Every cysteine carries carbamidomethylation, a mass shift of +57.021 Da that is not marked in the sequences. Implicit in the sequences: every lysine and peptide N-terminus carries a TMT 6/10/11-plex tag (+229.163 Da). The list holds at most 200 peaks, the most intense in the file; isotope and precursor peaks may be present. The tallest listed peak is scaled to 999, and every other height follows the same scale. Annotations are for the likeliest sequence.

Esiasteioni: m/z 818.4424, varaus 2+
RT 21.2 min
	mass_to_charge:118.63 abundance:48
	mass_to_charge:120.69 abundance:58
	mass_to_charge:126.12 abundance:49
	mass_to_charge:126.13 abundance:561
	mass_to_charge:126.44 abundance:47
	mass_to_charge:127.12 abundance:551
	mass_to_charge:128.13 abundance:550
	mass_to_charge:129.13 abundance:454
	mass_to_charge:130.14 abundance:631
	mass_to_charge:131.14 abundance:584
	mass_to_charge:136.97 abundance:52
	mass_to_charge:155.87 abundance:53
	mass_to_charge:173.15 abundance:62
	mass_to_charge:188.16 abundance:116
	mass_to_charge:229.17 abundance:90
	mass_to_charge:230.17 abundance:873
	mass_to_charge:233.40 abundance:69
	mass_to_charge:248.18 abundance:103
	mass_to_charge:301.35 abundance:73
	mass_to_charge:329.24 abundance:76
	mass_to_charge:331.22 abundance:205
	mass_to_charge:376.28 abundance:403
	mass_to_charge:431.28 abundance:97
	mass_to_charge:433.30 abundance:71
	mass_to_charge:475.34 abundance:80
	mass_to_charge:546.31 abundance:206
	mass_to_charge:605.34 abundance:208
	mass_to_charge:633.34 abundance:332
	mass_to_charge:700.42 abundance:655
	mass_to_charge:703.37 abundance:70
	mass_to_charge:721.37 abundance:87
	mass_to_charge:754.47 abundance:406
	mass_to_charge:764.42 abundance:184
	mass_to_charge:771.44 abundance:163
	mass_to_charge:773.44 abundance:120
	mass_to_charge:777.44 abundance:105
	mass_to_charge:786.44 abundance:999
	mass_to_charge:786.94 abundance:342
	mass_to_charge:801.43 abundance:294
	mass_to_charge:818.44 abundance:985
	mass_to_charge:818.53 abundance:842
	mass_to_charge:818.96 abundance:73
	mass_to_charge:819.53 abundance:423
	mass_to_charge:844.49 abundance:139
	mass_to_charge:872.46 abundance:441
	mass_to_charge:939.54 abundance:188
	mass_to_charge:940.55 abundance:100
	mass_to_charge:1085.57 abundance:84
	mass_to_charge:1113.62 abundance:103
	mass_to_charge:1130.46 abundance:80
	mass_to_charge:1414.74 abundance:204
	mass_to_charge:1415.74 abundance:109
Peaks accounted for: 376.28 = y1 +K, 764.42 = y5, 331.22 = b1 +T, 546.31 = b3 +QS, 633.34 = b4 +S, 801.43 = b6 +PA, 872.46 = b7 +A, 700.42 = y5-CH4SO, 939.54 = y8-CH4SO, 1113.62 = y10-CH4SO, 431.28 = a2, 605.34 = a4, 773.44 = a6, 786.44 = prec-CH4SO++, 818.44 = prec++, 230.17 = intact tag, 126.12 = reporter ion, 126.13 = reporter ion, 127.12 = reporter ion, 128.13 = reporter ion, 129.13 = reporter ion, 130.14 = reporter ion, 131.14 = reporter ion, 786.94 = prec-CH4SO++ iso1, 940.55 = y8-CH4SO iso1
Best match: TQSSPAAPGSM[Oxidation]K
Confidence in the match: firm, 99%
Runners-up: n/a
Modified residues: oxidation on M11 | Formula: C63[13C]8H120N16[15N]2O23S | Calculated mass: 1634.8704 Da | Mass error: -0.1 ppm | Explained intensity: 73% | Source protein: Histone deacetylase 5 (Hdac5, Q9Z2V6) | Protein's organism: Mus musculus | Neutral mass: 1634.870 Da | Order taken from the database: Q2-S3, P5-A6, P8-M11

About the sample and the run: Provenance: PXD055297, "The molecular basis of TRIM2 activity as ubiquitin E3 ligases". Species listed for the study: Homo sapiens and Mus musculus. Experimental condition: method: TMT isobaric labelling, high pH reversed-phase fractionation, nanoLC-MS/MS DDA; fraction: fraction 11. Digestion: trypsin. Fragmentation type: HCD.